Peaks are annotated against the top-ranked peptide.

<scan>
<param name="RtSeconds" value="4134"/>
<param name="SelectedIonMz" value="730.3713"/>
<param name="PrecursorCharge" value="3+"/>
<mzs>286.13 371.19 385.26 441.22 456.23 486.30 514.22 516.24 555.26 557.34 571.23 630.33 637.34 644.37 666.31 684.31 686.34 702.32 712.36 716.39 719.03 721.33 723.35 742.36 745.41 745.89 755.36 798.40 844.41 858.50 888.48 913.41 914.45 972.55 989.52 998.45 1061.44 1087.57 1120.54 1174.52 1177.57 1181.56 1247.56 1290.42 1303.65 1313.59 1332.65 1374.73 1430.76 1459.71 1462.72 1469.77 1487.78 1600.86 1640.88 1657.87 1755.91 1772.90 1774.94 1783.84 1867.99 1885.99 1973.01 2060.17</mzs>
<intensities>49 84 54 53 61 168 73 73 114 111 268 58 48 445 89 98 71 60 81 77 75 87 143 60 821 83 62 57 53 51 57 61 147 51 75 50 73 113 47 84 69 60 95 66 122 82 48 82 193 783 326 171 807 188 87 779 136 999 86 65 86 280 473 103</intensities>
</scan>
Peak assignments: 385.26 y3 +LPR, 486.30 y4 +T, 557.34 y5 +A, 644.37 y6 +S, 745.41 y7 +T, 858.50 y8 +L, 972.55 y9 +N, 1087.57 y10 +D, 1430.76 y14, 1487.78 y15 +G, 1600.86 y16 +L, 1657.87 y17 +G, 1772.90 y18 +D, 1885.99 y19 +L, 1973.01 y20 +S, 702.32 b7, 666.31 b14²⁺, 1469.77 y15-H2O, 1640.88 y17-NH3, 1755.91 y18-NH3, 1867.99 y19-H2O, 514.22 b5-H2O, 571.23 b6-H2O, 684.31 b7-H2O, 1313.59 b14-H2O
Leading candidate: ESSLDGLGGTGKDNLTSATLPR (firm)
Modified residues: none
Formula: C90H153N27O36
Bond coverage: 15 of 21
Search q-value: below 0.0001
Protein's organism: Homo sapiens
Stretches of unproven order: E1-S2, G9-K12, L20-R22

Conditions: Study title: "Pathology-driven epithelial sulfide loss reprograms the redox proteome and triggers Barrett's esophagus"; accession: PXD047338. The sample was obtained from Homo sapiens. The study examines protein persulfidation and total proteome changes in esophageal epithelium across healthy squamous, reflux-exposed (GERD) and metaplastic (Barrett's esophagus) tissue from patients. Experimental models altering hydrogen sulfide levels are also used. Biopsies lysed in HEN buffer with NBF-Cl; persulfidated proteins enriched (dimedone-based switch) or total proteome after methanol/chloroform precipitation; trypsin digestion, HLB desalting; nanoLC C18 gradient, timsTOF Pro 2 PASEF DDA; PEAKS Online. Sample details: material: esophageal biopsy. The peptides come from proteins digested with trypsin. MS/MS acquired on timsTOF Pro 2.